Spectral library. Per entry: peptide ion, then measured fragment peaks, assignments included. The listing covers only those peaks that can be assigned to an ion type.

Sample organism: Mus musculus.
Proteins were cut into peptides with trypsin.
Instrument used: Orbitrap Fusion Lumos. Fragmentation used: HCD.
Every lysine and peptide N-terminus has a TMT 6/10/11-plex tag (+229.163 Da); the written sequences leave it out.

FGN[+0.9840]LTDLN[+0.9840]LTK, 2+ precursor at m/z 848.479
230.17 100 whole tag
330.16 3 internal N[+0.9840]LT
349.24 15 a1
376.27 35 y1
377.24 16 b1
434.26 7 b2
477.32 20 y2
549.29 95 b3
572.40 3 y3-H2O
590.41 55 y3
662.37 11 b4
705.43 16 y4
745.40 4 b5-H2O
763.42 9 b5
818.52 22 y5
878.44 51 b6
879.45 53 b6 iso1
933.55 10 y6
991.53 3 b7
1034.59 6 y7
1106.55 31 b8
1147.67 11 y8
1219.64 4 b9
1245.68 4 y9-NH3
Match probability: 0.99